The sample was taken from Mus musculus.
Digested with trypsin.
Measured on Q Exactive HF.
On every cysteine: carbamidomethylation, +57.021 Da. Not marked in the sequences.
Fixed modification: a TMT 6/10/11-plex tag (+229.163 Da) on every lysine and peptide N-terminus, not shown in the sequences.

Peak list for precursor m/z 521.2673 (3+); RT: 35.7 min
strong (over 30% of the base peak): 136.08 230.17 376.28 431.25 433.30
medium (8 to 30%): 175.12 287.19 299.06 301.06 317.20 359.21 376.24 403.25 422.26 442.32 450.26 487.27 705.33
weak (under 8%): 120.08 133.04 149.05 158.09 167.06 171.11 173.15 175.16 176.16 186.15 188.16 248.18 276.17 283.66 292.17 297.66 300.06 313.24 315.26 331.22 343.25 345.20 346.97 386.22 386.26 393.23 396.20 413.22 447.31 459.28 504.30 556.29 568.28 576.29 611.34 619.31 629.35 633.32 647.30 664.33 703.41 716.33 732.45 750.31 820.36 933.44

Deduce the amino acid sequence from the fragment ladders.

The 3+ precursor at m/z 521.2673 corresponds to a neutral mass of 1560.780 Da.

y-ion ladder, read starting at the C-terminus, from H2O plus a proton (19.018):
y1 175.12: +156.10 = R
y2 276.17: +101.05 = T
y3 413.22: +137.05 = H
y4 576.29: +163.07 = Y
y5 705.33: +129.04 = E
y6 820.36: +115.03 = possibly D
y7 933.44: +113.08 = L/I
How far from the last y ion to MH+? 628.35 = a stretch of undetermined residues

b ions, from the N-terminus, starting at a proton (1.007):
b1 317.20: +316.19 = S with the terminal +229.16
b2 431.25: +114.05 = N
b4 629.35: +198.10 = a gap (could be P + T, in either order)

Sequence with mass gaps: SN[198.10 Da]L[115.03 Da]EYHTR. Any L could be I.

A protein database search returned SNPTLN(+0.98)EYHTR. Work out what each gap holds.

Gap 198.10 -> PT (198.100)
Gap 115.03 -> N(+0.98) (115.027)
Total: 1560.774 Da calculated, 1560.780 Da from the precursor.

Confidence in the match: 99%
Interpreted peaks:
  175.12 y1
  276.17 y2
  413.22 y3
  576.29 y4
  705.33 y5
  820.36 y6
  933.44 y7
  317.20 b1
  431.25 b2
  629.35 b4
  158.09 y1-NH3
  396.20 y3-NH3
  611.34 b4-H2O
  403.25 a2
  136.08 Imm-Y
  230.17 whole tag